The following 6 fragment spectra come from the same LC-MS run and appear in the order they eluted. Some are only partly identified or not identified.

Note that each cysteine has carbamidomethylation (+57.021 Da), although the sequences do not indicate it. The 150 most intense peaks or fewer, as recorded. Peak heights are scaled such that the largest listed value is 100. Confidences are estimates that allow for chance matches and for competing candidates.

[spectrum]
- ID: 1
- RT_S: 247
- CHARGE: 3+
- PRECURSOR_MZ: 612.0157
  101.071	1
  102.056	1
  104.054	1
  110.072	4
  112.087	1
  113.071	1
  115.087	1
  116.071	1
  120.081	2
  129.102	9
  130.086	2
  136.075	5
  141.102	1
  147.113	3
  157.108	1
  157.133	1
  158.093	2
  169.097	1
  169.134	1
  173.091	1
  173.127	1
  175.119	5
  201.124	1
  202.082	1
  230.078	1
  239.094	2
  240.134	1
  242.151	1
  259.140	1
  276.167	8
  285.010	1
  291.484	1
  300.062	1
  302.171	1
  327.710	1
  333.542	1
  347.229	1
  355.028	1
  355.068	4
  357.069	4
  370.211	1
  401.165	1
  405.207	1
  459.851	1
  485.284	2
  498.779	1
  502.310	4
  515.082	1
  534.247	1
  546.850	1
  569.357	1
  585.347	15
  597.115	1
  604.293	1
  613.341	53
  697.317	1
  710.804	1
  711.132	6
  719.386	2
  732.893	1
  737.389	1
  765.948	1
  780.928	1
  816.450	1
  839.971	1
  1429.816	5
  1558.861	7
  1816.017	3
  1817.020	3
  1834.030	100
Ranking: {"RGGVKRISGLIYEETR": "fairly high"}
Formula: C79H136N26O24 | Matched intensity: 48% | Backbone bonds with an ion: 6 of 15 | Stretches of unproven order: R1-R6, I7-I11
Assignments:
p: 1834.030
y2: 276.167
b14: 1558.861
y1: 175.119
b13: 1429.816
Imm-Y: 136.075
y1-NH3: 158.093
Imm-R-NH3: 112.087
Imm-E: 102.056
y5: 697.317
b11++: 569.357
y2-NH3: 259.140
y4: 534.247
b6++: 327.710
y3: 405.207
y1-H2O: 157.108

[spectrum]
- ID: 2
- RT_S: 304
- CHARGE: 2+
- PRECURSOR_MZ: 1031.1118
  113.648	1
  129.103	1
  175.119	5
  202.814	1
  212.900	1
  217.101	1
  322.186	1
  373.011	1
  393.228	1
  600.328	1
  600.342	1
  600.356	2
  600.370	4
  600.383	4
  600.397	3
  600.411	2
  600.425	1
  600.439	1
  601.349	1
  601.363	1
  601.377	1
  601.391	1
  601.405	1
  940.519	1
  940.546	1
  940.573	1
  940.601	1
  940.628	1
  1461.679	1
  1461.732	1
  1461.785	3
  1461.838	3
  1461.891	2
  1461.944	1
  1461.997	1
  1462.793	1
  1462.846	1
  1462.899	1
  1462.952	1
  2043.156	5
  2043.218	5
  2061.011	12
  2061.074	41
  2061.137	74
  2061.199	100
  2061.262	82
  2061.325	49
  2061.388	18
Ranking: {"AIHAKRVTIMPKDIQLAR": "low"}
Assignments:
p: 2061.199
y1: 175.119
y5: 600.383
b13: 1461.838
b3: 322.186
b4: 393.228
y8: 940.546

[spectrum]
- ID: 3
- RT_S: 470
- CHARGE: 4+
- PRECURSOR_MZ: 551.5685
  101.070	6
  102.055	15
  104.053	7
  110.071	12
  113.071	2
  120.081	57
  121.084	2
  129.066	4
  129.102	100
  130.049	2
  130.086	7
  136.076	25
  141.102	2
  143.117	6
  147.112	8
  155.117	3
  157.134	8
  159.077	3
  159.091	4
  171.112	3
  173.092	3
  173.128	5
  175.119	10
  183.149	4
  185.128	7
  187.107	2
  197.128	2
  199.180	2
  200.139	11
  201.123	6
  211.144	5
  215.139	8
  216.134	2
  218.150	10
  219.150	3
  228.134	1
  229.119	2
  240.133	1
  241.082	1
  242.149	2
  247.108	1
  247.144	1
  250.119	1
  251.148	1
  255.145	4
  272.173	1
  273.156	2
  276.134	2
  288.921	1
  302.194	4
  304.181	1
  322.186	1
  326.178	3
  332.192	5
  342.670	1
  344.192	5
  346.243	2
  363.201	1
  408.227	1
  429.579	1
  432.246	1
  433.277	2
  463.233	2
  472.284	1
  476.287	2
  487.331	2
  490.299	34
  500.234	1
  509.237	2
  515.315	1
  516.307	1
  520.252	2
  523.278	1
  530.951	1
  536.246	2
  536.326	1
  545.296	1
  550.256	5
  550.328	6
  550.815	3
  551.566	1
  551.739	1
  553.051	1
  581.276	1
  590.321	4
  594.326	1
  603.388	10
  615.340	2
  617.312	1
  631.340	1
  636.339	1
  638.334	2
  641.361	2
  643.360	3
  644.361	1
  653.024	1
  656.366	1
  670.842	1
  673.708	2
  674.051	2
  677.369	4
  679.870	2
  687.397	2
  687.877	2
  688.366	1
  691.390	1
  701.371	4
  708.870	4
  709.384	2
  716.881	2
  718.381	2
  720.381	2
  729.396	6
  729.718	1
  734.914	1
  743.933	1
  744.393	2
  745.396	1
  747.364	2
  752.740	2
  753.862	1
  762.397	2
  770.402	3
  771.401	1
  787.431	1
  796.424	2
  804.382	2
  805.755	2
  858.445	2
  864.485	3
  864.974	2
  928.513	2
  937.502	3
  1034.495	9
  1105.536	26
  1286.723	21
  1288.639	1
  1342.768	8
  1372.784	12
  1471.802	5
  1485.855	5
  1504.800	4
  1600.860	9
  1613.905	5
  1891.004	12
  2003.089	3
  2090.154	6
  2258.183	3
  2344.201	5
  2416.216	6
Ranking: {"LAKYNQILRIEEELGSKAK": "high"}
Formula: C98H167N27O30 | Matched intensity: 48% | Backbone bonds with an ion: 15 of 18 | Stretches of unproven order: L8-E11
Assignments:
y1-H2O: 129.102
y5: 490.299
Imm-Y: 136.076
Imm-E: 102.055
y12: 1372.784
y16: 1891.004
y2-H2O: 200.139
y2: 218.150
y6: 603.388
b13: 1600.860
y1: 147.112
b11: 1342.768
a2: 157.134
b2: 185.128
y1-NH3: 130.086
Imm-Q: 101.070
y2-NH3: 201.123
y18: 2090.154
internal GSKA: 344.192
y14: 1613.905
b12: 1471.802
y13: 1485.855
y6++: 302.194
b6-NH3: 701.371
b5: 590.321
internal GSK-H2O: 255.145
y15++: 864.485
y16-NH3++: 937.502
y3: 346.243
b6: 718.381
y4: 433.277
b4: 476.287
internal GSK: 273.156
y17+++: 673.708
y13-NH3++: 734.914
y5-H2O: 472.284
internal AKY: 363.201
p++++: 551.566

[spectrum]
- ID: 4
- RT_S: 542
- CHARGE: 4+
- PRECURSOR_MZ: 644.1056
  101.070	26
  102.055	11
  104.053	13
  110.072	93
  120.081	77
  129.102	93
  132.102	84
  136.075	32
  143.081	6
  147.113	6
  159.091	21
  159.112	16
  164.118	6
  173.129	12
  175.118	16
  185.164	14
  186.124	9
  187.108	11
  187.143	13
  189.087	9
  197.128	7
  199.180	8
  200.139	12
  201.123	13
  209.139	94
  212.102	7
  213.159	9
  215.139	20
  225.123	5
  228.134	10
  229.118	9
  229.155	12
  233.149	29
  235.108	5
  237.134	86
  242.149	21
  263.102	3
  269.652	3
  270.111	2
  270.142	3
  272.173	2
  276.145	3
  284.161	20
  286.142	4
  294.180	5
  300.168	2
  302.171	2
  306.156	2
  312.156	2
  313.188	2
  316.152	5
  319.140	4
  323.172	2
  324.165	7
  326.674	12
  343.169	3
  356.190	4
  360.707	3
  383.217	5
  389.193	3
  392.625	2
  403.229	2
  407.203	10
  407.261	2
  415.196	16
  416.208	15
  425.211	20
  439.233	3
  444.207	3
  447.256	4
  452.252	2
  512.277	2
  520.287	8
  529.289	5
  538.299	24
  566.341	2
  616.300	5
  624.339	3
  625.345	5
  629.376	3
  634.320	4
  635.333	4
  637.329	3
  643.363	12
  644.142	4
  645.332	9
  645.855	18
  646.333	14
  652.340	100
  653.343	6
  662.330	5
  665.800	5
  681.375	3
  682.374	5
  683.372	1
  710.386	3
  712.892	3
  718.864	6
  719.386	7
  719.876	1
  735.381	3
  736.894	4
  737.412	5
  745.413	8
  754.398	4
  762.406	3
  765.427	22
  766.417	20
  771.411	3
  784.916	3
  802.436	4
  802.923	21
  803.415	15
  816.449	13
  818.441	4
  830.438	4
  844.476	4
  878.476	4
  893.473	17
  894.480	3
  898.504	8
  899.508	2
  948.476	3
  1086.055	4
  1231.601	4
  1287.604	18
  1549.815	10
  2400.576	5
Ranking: {"HVSTLNIQLSDSKKKLQDFASTI": "fairly high"}
Formula: C113H189N31O37 | Matched intensity: 56% | Backbone bonds with an ion: 9 of 22 | Stretches of unproven order: H1-V2, L9-S21
Assignments:
b6: 652.340
a2: 209.139
Imm-H: 110.072
b2: 237.134
y1: 132.102
Imm-F: 120.081
y2: 233.149
Imm-Q: 101.070
b5: 538.299
b7: 765.427
internal IQ: 242.149
b4: 425.211
y2-H2O: 215.139
b8: 893.473
internal VS-CO: 159.112
internal LS: 201.123
internal LN-CO: 200.139
internal LS-CO: 173.129
b6++: 326.674
internal VS: 187.108
b4-H2O: 407.203
y14-H2O: 1549.815
internal LN: 228.134
internal ST: 189.087
b5-H2O: 520.287
b3: 324.165
b6 isotope: 653.343
b7++: 383.217
internal LSD: 316.152
internal DF-CO: 235.108
b6-H2O: 634.320
internal NIQ: 356.190
internal DF: 263.102
internal QLSD: 444.207
b5++: 269.652
b8 isotope: 894.480
b3-H2O: 306.156
y3-H2O: 302.171

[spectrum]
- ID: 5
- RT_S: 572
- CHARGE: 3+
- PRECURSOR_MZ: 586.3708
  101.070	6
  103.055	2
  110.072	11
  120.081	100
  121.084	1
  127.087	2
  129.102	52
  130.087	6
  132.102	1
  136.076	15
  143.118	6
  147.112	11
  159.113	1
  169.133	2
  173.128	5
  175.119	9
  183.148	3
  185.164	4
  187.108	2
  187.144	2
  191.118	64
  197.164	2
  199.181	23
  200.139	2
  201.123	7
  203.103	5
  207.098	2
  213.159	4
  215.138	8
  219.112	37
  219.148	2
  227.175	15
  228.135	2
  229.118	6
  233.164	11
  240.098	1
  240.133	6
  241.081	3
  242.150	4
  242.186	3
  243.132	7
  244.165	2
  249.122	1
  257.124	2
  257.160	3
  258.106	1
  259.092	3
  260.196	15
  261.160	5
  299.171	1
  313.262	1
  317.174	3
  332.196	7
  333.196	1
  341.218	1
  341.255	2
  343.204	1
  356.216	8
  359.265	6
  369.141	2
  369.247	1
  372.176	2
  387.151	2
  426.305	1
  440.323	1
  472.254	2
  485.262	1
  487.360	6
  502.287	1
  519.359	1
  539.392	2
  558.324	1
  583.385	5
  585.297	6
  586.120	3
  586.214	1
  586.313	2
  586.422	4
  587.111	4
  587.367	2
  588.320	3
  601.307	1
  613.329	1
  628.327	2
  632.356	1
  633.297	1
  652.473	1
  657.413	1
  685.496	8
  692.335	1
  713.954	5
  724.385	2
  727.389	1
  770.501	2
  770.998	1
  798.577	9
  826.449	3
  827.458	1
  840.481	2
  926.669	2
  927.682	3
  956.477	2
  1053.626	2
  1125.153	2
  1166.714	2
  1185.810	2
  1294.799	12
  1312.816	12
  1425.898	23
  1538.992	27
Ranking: {"AFLIEEQKIVVKVLK": "high"}
Formula: C84H145N19O21 | Matched intensity: 74% | Backbone bonds with an ion: 10 of 14 | Stretches of unproven order: A1-F2, E5-Q7
Assignments:
Imm-F: 120.081
a2: 191.118
y1-H2O: 129.102
b2: 219.112
y13: 1538.992
y12: 1425.898
internal LI-CO: 199.181
y2: 260.196
internal LI: 227.175
y11-H2O: 1294.799
y11: 1312.816
y1: 147.112
internal FL-CO: 233.164
y7: 798.577
internal IE-CO: 215.138
y6: 685.496
internal LIE: 356.216
internal IE: 243.132
b3: 332.196
y4: 487.360
y3: 359.265
Imm-Q: 101.070
y1-NH3: 130.087
internal FL: 261.160
y10-H2O++: 583.385
internal IV: 213.159
internal IV-CO: 185.164
internal EE-H2O: 241.081
internal QK: 257.160
y2-H2O: 242.186
internal EE: 259.092
internal EEQ-H2O: 369.141
y8: 926.669
y3-H2O: 341.255
internal EEQ: 387.151
internal IEE: 372.176
y9-NH3++: 519.359
internal EQ-H2O: 240.098
internal VVKV: 426.305
internal LIEE: 485.262
internal KIVV: 440.323
Imm-F isotope: 121.084
internal EQ: 258.106

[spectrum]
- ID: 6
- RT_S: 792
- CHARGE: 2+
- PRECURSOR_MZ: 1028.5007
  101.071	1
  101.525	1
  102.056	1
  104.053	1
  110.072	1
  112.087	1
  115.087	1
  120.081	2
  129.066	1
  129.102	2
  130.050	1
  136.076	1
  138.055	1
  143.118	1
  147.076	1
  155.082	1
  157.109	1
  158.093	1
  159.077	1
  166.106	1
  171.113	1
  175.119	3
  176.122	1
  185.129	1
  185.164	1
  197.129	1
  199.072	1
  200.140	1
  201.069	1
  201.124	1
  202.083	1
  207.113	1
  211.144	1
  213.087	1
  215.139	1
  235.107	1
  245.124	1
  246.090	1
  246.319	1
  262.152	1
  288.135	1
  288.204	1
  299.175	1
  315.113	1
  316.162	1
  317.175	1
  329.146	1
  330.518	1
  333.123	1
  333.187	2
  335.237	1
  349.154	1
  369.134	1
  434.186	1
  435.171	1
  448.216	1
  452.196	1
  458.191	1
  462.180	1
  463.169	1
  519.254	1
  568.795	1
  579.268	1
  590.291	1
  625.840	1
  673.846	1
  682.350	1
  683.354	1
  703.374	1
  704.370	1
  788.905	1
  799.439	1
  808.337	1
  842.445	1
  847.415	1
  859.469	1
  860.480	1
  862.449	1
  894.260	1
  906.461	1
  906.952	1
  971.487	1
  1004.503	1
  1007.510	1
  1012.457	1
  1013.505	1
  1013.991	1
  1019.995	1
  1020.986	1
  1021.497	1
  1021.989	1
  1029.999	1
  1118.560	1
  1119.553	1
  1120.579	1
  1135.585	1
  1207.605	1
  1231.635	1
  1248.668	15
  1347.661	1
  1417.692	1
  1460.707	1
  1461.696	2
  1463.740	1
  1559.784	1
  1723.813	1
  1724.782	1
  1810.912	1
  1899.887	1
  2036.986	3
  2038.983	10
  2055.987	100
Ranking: {"MNSFVNDIFERIAGEASR": "fairly high"}
Formula: C88H138N26O29S | Matched intensity: 81% | Backbone bonds with an ion: 13 of 17 | Stretches of unproven order: M1-N2, V5-N6, F9-E10, G14-E15
Assignments:
p: 2055.987
y11: 1248.668
y1: 175.119
y3: 333.187
Imm-F: 120.081
y8: 859.469
b3: 333.123
y10-NH3: 1118.560
y13-NH3: 1460.707
y6: 590.291
b2: 246.090
y7: 703.374
Imm-M: 104.053
y5: 519.254
y16: 1810.912
b3-H2O: 315.113
y14-NH3: 1559.784
b4-H2O: 462.180
y9-NH3: 971.487
Imm-R-NH3: 112.087
y2-NH3: 245.124
b15: 1723.813
y10: 1135.585
y12++: 682.350
y11-NH3: 1231.635
y1-NH3: 158.093
y2: 262.152
b7: 808.337
y14++: 788.905
y8-NH3: 842.445
Imm-E: 102.056
y3-NH3: 316.162
y15++: 862.449
y12-NH3++: 673.846
b4-NH3: 463.169
y1-H2O: 157.109
p-NH3++: 1019.995
y8 isotope: 860.480
y1 isotope: 176.122

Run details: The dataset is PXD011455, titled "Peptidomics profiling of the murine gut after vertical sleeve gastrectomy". Derived from Mus musculus. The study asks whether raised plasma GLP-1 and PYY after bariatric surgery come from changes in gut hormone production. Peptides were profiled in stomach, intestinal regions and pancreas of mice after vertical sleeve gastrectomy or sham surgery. The sample: extract: 80% acetonitrile supernatant, HLB solid phase extraction, reduced and alkylated peptides. There was no protease digestion in this experiment. Acquired on Q Exactive.